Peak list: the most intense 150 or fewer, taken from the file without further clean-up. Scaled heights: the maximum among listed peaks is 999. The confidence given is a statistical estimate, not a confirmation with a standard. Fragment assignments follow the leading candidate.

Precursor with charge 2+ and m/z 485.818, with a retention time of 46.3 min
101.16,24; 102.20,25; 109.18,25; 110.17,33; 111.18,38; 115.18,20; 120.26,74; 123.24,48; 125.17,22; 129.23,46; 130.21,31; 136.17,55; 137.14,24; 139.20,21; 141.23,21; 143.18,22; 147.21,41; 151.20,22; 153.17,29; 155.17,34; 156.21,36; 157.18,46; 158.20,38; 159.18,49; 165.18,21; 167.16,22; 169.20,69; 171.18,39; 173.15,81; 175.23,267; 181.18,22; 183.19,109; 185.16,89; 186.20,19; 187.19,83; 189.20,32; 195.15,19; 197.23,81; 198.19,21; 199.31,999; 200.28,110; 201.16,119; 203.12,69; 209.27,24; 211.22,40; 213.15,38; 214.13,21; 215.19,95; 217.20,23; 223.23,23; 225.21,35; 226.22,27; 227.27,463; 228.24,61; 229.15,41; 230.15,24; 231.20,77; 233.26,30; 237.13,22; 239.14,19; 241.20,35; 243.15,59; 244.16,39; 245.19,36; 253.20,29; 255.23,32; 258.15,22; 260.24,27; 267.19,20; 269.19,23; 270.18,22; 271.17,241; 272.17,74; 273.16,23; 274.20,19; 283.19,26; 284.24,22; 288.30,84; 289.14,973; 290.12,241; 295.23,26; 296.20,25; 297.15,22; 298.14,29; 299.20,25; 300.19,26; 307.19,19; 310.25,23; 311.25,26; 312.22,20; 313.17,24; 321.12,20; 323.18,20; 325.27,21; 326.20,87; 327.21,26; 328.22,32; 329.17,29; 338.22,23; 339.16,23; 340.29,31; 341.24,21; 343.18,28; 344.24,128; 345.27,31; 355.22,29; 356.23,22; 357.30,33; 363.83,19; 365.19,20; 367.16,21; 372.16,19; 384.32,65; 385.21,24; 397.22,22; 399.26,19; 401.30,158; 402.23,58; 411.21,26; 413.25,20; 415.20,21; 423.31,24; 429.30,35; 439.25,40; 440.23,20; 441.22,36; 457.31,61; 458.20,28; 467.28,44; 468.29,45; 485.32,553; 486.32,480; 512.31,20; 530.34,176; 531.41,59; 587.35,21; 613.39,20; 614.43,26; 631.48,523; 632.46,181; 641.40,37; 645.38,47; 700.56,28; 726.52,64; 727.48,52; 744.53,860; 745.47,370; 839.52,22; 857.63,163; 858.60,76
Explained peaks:
- 175.23: y1 +R
- 288.30: y2 +L
- 401.30: y3 +I
- 530.34: y4 +E
- 631.48: y5 +T
- 744.53: y6 +L
- 857.63: y7 +L
- 227.27: b2 +LL
- 340.29: b3 +L
- 271.17: y2-17
- 726.52: y6-18
- 209.27: b2-18
- 199.31: a2
- 402.23: y3 isotope
- 531.41: y4 isotope
- 632.46: y5 isotope
- 745.47: y6 isotope
- 858.60: y7 isotope
Peptide matches: {"LLLTEILR": "99%"}
Mods: none | Elemental formula: C45H83N11O12 | Protein: Proline dehydrogenase (LOC411808, A0A7M7GPW1) | Location: 594-601 | Taxon: Apis mellifera

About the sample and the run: The biological material was derived from Apis mellifera. Experimental condition: material: hemocytes; extract: cell-surface tryptic shaving peptides. For digestion, trypsin was used. Peptides were fragmented with HCD and the spectra were recorded on Orbitrap Exploris 240. Expect fragment mass errors of up to 0.5 m/z.